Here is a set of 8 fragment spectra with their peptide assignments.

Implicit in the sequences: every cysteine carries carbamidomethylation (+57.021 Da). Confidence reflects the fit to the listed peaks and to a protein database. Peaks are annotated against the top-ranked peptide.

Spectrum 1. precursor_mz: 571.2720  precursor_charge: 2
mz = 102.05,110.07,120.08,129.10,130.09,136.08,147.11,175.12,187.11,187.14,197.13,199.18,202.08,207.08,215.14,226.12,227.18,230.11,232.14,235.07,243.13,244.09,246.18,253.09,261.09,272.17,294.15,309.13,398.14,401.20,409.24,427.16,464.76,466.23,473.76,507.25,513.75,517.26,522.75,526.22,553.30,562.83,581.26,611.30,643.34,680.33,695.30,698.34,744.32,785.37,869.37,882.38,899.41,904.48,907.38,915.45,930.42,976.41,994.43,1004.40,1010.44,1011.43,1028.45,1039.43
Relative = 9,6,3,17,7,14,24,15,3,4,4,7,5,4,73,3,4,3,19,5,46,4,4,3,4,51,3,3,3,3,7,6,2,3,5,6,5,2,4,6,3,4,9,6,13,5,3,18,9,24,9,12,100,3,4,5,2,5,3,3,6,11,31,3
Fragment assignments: y(1) (147.11) | y(2) (246.18) | y(3) (409.24) | y(5) (611.30) | y(6) (698.34) | y(7) (785.37) | y(8) (899.41) | y(9) (1028.45) | b(2) (243.13) | y(1)-H2O (129.10) | y(1)-NH3 (130.09) | y(6)-H2O (680.33) | y(8)-NH3 (882.38) | y(9)-H2O (1010.44) | y(9)-NH3 (1011.43) | a(2) (215.14) | internal-NS (202.08) | internal-EN (244.09) | E immonium (102.05) | Y immonium (136.08)
Plausible peptides: {"LENSSSDYVK": 0.99}
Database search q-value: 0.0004

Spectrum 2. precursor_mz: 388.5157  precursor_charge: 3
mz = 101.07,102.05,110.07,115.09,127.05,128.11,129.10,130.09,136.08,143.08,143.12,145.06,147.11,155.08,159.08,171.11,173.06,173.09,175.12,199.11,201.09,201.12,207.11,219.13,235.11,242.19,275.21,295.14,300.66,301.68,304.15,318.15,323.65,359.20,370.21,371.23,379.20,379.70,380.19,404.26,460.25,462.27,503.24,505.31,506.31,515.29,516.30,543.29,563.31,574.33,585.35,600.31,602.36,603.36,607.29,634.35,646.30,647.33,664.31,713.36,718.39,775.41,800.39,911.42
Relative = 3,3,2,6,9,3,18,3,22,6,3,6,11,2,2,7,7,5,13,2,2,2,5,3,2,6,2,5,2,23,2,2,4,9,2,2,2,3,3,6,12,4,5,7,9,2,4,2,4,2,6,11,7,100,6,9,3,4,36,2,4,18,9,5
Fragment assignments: y(1) (147.11) | y(7) (713.36) | y(8) (800.39) | b(2) (235.11) | y(1)-H2O (129.10) | y(1)-NH3 (130.09) | y(9)-H2O (911.42) | a(2) (207.11) | E immonium (102.05) | H immonium (110.07) | Y immonium (136.08)
Plausible peptides: {"YAESGADHSVK": 0.90}
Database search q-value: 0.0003

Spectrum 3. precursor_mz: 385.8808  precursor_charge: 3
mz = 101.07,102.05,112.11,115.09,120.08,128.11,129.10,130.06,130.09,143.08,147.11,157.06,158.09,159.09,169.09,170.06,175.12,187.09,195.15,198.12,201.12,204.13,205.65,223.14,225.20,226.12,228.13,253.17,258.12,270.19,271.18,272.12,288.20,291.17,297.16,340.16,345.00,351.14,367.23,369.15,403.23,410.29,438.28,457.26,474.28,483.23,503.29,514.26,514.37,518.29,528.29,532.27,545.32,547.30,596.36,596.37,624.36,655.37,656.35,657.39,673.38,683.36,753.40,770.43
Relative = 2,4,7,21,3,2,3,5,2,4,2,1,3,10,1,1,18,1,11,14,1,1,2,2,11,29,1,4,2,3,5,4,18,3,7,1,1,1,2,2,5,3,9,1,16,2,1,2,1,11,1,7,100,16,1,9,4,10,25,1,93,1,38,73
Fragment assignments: y(1) (175.12) | y(2) (288.20) | y(3) (403.23) | y(4) (532.27) | b(2) (270.19) | b(4) (438.28) | b(5) (624.36) | b(6) (753.40) | y(1)-NH3 (158.09) | y(2)-NH3 (271.18) | y(4)-H2O (514.26) | y(4)-NH3(2+) (258.12) | b(2)-NH3 (253.17) | a(4) (410.29) | a(5) (596.37) | E immonium (102.05) | W immonium (159.09)
Plausible peptides: {"LRPAWEDLR": 0.99}
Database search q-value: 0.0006

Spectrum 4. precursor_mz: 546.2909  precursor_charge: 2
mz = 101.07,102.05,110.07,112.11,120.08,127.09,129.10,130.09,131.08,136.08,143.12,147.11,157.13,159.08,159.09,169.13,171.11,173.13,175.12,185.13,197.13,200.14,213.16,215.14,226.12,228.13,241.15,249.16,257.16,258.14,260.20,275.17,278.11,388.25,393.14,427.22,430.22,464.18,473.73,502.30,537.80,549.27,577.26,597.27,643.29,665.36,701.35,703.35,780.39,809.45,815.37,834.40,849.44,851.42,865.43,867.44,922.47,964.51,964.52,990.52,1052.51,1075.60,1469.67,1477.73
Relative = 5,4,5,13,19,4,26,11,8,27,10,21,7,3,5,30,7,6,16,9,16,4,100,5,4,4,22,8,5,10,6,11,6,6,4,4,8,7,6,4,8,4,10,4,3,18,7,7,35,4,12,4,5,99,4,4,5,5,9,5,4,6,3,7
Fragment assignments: y(1) (147.11) | y(2) (275.17) | y(3) (388.25) | y(4) (502.30) | y(5) (665.36) | y(6) (780.39) | y(8) (990.52) | b(2) (215.14) | b(4) (427.22) | y(1)-H2O (129.10) | y(1)-NH3 (130.09) | y(2)-H2O (257.16) | y(2)-NH3 (258.14) | y(7)-H2O(2+) (430.22) | b(2)-H2O (197.13) | internal-DYN (393.14) | Q immonium (101.07) | Y immonium (136.08)
Plausible peptides: {"TLPDYNIQK": 0.99}
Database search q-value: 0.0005 | Protein match: Polyubiquitin (C7ENV4)

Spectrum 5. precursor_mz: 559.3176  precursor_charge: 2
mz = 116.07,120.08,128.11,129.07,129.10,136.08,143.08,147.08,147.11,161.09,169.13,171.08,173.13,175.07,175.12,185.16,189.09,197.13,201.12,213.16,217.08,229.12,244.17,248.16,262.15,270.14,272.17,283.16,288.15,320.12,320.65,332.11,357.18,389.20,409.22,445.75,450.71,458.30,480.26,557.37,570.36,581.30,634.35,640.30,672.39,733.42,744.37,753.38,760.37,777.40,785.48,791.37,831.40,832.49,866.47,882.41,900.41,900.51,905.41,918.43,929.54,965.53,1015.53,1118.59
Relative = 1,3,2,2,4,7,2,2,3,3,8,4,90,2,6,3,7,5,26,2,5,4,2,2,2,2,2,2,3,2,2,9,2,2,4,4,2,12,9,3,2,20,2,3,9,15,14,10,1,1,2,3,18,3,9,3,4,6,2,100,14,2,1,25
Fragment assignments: y(1) (147.11) | y(2) (244.17) | y(5) (570.36) | y(6) (733.42) | y(7) (832.49) | y(8) (929.54) | b(2) (189.09) | y(1)-H2O (129.10) | b(2)-H2O (171.08) | a(2) (161.09) | Y immonium (136.08)
Plausible peptides: {"STPVYVLNPK": 0.90}
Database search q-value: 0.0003

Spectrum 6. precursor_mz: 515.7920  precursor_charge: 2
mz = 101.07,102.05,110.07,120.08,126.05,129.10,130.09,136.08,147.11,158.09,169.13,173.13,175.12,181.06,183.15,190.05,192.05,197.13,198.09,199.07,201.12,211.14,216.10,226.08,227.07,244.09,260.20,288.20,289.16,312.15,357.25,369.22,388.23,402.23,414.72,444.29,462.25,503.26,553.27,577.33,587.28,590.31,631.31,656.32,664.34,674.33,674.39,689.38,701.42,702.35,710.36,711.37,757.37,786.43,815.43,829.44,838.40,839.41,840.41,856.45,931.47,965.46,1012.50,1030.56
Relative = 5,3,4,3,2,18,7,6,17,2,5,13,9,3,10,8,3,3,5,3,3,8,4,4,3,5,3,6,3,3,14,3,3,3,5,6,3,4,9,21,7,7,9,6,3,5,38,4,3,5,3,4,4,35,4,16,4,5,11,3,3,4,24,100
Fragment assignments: y(1) (147.11) | y(2) (260.20) | y(3) (357.25) | y(6) (701.42) | b(6) (674.33) | y(1)-H2O (129.10) | y(1)-NH3 (130.09) | b(2)-H2O (199.07) | b(3)-H2O (312.15) | b(6)-H2O (656.32) | a(1) (102.05)
Plausible peptides: {"ESLKTDPLK": 0.90}
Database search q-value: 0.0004

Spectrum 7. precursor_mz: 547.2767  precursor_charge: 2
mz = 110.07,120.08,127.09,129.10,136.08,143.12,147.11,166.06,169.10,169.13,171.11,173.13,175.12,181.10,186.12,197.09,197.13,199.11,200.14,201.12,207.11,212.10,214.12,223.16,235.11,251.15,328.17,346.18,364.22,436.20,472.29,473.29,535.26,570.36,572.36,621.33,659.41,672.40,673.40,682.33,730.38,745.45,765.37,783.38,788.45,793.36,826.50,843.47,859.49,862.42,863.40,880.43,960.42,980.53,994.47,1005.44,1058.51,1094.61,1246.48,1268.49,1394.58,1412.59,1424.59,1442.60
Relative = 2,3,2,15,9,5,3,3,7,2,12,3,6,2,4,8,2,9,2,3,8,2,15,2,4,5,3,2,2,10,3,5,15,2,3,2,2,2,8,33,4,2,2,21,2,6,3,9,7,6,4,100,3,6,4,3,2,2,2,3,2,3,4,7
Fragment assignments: y(1) (175.12) | y(3) (436.20) | y(4) (535.26) | y(5) (682.33) | y(6) (783.38) | y(7) (880.43) | y(8) (994.47) | b(2) (214.12) | y(6)-H2O (765.37) | y(7)-H2O (862.42) | y(7)-NH3 (863.40) | b(2)-NH3 (197.09) | a(2) (186.12) | internal-PT-CO (171.11) | internal-VT-CO (173.13) | internal-PT-H2O (181.10) | internal-PT (199.11) | internal-VT (201.12) | internal-NP (212.10) | internal-PTF-H2O (328.17) | internal-PTF (346.18) | F immonium (120.08)
Plausible peptides: {"VNPTFVTCR": 0.99}
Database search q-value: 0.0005

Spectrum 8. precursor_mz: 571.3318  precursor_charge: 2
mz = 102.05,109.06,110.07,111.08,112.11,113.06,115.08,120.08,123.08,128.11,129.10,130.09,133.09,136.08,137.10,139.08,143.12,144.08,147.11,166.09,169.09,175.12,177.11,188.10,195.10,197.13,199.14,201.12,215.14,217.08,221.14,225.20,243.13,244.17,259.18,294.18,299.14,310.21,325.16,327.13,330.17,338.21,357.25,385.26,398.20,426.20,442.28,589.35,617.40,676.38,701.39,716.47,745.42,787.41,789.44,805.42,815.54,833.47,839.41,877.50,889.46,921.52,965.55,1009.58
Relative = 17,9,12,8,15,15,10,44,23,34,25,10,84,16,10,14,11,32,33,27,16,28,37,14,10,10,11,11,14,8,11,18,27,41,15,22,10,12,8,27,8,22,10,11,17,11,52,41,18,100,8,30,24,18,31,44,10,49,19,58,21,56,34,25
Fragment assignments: y(1) (147.11) | y(2) (244.17) | y(3) (357.25) | y(5) (617.40) | y(6) (716.47) | y(7) (815.54) | b(4) (327.13) | b(5) (426.20) | y(1)-H2O (129.10) | y(1)-NH3 (130.09) | a(4) (299.14) | a(5) (398.20) | F immonium (120.08)
Plausible peptides: {"[Gln->pyro-Glu]-QGSAVVFLLPK": 0.99}
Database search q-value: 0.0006

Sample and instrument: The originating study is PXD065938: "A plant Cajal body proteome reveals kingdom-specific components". Sample species: Nicotiana benthamiana. Proteolysis was carried out with trypsin. The software merged each recognised isotope cluster into one peak at charge 1.